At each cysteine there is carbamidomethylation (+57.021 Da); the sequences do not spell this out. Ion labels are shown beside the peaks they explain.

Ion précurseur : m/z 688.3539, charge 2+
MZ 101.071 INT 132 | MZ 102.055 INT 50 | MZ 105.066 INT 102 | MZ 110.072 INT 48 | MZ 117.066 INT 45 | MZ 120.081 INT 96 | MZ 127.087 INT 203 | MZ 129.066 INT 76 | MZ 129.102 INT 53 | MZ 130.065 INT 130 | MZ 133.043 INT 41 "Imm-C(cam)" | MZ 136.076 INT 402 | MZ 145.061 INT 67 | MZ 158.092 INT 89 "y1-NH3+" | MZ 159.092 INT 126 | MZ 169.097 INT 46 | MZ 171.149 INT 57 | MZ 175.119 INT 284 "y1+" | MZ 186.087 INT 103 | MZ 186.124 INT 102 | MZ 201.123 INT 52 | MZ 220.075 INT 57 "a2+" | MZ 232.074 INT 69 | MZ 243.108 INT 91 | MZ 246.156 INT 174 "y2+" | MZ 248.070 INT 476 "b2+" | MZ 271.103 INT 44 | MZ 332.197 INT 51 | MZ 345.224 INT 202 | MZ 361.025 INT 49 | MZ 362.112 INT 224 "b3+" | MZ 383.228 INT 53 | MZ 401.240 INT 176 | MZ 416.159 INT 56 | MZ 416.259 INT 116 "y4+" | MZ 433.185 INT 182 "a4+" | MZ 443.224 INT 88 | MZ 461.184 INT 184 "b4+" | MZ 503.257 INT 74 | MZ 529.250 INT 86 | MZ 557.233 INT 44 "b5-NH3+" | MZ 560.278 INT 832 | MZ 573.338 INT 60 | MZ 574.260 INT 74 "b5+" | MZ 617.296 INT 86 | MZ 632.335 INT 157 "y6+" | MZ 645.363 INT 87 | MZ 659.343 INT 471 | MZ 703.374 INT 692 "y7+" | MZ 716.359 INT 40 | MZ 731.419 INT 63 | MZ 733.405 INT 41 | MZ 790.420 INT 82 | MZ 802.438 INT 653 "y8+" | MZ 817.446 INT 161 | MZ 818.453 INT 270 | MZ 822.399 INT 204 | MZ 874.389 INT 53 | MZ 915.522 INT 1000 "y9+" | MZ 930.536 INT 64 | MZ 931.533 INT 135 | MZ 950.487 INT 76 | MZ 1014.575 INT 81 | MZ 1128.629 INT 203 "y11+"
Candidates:
1. SCNVLVATDVAAR: 0.99
Formula: C56H98N18O20S
Monoisotopic mass: 1374.6925 Da
Backbone bonds with an ion: 9 of 12
From protein: ATP-dependent RNA helicase (dbpA, A0A241XNJ4)
Protein positions: 292-304

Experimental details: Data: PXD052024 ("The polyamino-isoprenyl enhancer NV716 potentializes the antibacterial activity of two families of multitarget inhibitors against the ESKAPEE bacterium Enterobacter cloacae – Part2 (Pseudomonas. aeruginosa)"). Sample source (organism): Pseudomonas aeruginosa BWHPSA046. enzyme=trypsin. MS used: Q Exactive Plus. Note that fragments of known charge are reported as if singly charged.